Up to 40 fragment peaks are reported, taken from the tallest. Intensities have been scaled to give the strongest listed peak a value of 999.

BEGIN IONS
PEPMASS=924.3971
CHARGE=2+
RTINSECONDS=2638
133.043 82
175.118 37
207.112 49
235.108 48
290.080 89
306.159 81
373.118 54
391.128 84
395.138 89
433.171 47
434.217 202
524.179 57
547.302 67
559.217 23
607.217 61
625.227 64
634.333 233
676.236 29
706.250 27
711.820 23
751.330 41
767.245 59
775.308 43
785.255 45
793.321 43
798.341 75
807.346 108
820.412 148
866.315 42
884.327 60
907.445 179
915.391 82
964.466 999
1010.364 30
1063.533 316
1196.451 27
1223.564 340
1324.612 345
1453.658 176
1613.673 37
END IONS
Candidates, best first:
  SFC[Carbamidomethyl]ETC[Carbamidomethyl]VGSWSIQMR, probability 0.99
Mods: carbamidomethylation on C3 and carbamidomethylation on C6 | Precursor mass error: -0.2 ppm
Matched peaks:
133.04,imm(C(cam))
175.12,y1
207.11,a2
235.11,b2
290.08,internal-C[Carbamidomethyl]E
306.16,y2
373.12,internal-C[Carbamidomethyl]ET-H2O
391.13,internal-C[Carbamidomethyl]ET
395.14,b3
434.22,y3
524.18,b4
547.30,y4
607.22,b5-H2O
625.23,b5
634.33,y5
767.25,b6-H2O
785.26,b6
798.34,y13-H2O++
807.35,y13++
820.41,y6
866.32,b7-H2O
884.33,b7
907.45,y7
915.39,parent-H2O++
964.47,y8
1010.36,b9-H2O
1063.53,y9
1196.45,b10-H2O
1223.56,y10
1324.61,y11
1453.66,y12
1613.67,y13

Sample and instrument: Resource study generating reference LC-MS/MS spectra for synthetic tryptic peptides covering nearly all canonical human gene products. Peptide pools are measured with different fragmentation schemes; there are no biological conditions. Recorded for this sample: run type: standard. Fragmentation was done with HCD. The sample consists of synthetic peptides.